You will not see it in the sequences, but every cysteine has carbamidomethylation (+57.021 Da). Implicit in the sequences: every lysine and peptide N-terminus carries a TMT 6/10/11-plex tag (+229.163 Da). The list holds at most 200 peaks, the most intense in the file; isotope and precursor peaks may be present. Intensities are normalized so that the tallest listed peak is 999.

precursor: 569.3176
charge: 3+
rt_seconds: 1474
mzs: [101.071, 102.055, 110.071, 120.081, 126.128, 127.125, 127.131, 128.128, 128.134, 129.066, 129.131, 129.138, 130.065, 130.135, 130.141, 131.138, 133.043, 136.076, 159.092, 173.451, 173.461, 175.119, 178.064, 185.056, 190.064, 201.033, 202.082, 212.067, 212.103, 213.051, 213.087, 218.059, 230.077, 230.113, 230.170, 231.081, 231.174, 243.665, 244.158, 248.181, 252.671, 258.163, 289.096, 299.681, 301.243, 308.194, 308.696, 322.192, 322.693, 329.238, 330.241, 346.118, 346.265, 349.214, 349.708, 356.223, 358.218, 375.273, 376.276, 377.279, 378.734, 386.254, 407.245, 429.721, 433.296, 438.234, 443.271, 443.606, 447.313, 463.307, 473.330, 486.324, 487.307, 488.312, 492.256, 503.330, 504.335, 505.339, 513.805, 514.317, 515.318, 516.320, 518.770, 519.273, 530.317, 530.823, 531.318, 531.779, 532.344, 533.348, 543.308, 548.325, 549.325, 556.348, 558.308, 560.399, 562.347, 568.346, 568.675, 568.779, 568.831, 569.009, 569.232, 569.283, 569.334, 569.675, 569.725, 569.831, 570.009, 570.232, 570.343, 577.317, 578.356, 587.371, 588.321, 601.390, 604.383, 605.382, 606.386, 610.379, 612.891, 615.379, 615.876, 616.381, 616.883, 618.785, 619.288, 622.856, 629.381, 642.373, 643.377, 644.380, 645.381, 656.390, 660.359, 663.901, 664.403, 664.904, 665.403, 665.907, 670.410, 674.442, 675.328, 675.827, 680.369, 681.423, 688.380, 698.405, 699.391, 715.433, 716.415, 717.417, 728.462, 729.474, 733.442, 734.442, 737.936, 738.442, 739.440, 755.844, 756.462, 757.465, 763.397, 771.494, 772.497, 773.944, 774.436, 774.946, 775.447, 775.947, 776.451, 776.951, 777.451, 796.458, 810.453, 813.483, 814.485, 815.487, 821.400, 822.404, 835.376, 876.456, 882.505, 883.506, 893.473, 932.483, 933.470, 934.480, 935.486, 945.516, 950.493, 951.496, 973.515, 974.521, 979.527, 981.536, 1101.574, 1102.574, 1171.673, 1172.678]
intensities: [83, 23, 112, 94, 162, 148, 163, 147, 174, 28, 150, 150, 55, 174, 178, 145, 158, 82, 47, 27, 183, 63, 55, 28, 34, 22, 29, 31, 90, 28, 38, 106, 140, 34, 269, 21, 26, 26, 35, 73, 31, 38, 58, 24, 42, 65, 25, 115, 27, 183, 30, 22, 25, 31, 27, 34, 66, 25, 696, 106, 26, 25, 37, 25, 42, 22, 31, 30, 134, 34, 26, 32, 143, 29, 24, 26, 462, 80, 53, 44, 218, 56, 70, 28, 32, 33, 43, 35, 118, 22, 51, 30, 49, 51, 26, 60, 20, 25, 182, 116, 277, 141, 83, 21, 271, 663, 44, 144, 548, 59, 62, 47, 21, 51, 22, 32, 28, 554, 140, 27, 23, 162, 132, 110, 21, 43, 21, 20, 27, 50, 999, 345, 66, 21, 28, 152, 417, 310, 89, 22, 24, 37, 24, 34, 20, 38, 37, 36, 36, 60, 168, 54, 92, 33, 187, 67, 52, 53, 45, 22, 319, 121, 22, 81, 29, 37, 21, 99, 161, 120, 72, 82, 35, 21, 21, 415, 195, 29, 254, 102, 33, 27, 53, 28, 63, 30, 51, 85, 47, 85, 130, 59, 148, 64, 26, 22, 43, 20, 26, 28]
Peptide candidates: {"VWQIGCQTQK": "very likely"}
Elemental formula: C70[13C]8H126N18[15N]2O20S
Monoisotopic mass: 1704.9387 Da
Intensity explained: 52%
Bond coverage: 9 of 9
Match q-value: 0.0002
Protein match: Cilia- and flagella-associated protein 52 (CFAP52, Q8N1V2)
Protein's organism: Homo sapiens
Order not fixed by the main ion series: none
Marked peaks:
376.276: y1
504.335: y2
252.671: y2++
605.382: y3
733.442: y4
893.473: y5
950.493: y6
329.238: b1
515.318: b2
643.377: b3
756.462: b4
813.483: b5
973.515: b6
1101.574: b7
486.324: y2-H2O
487.307: y2-NH3
244.158: y2-NH3++
587.371: y3-H2O
715.433: y4-H2O
716.415: y4-NH3
358.218: y4-H2O++
438.234: y5-H2O++
932.483: y6-H2O
933.470: y6-NH3
796.458: b5-NH3
301.243: a1
615.379: a3
728.462: a4
945.516: a6
190.064: internal GC-CO
212.103: internal QT-H2O
218.059: internal GC
230.113: internal QT
289.096: internal CQ
346.118: internal GCQ
101.071: imm(Q)
133.043: imm(C(cam))
159.092: imm(W)
230.170: cleaved tag
126.128: reporter ion
127.125: reporter ion
127.131: reporter ion
128.128: reporter ion
128.134: reporter ion
129.131: reporter ion
129.138: reporter ion
130.135: reporter ion
130.141: reporter ion
131.138: reporter ion
231.174: cleaved tag iso1
330.241: b1 iso1
377.279: y1 iso1
488.312: y2-NH3 iso1
505.339: y2 iso1
516.320: b2 iso1
606.386: y3 iso1
616.381: a3 iso1
644.380: b3 iso1
645.381: b3 iso2
717.417: y4-NH3 iso1
734.442: y4 iso1
757.465: b4 iso1
814.485: b5 iso1
815.487: b5 iso2
951.496: y6 iso1
974.521: b6 iso1
1102.574: b7 iso1

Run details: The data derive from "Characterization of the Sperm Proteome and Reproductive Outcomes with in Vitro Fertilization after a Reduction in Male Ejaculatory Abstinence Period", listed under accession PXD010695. Source organism: Homo sapiens. Experimental condition: material: sperm from semen; clinical group: normal. enzyme=trypsin. Which instrument and fragmentation? Orbitrap Fusion and HCD.